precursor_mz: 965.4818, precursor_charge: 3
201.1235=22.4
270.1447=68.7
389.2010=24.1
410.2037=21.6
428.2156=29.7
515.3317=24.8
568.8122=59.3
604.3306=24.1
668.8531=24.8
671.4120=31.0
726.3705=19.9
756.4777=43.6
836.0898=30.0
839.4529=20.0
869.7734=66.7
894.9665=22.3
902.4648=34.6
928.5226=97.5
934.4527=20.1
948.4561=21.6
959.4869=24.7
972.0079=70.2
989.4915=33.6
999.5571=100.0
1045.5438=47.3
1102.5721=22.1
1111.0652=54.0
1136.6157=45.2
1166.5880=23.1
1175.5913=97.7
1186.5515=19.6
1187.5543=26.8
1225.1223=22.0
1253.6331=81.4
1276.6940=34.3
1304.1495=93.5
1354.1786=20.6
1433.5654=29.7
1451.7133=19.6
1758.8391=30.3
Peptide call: STVTGVEMFHQLLDEAHAGDQIGALVR (prob. 90%)
Modified residues: none; Theoretical neutral mass: 2893.4392 Da; Share of listed intensity explained: 80%; Backbone bonds with an ion: 16 of 26; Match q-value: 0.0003; Species: Psylliodes chrysocephalus; Neutral mass: 2893.424 Da
Peak labels:
515.33	y5
756.48	y7 +QI
928.52	y9 +GD
999.56	y10 +A
1136.62	y11 +H
568.81	y11²⁺
604.33	y12²⁺ +A
668.85	y13²⁺ +E
1451.71	y14 +D
726.37	y14²⁺
839.45	y16²⁺ +LL
972.01	y18²⁺ +HQ
1045.54	y19²⁺ +F
1111.07	y20²⁺ +M
1175.59	y21²⁺ +E
1225.12	y22²⁺ +V
1253.63	y23²⁺ +G
1304.15	y24²⁺ +T
869.77	y24³⁺
389.20	b4
1758.84	b16
948.46	b17²⁺ +H
894.97	y17-NH3²⁺
1166.59	y21-H2O²⁺
270.14	b3-H2O
428.22	b5-H2O
959.49	p-H2O³⁺
201.12	int. TV

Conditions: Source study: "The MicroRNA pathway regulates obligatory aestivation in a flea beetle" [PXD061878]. The material is from Psylliodes chrysocephalus. The digestion used trypsin. For these measurements the instrument was Q Exactive and fragmentation was done by HCD.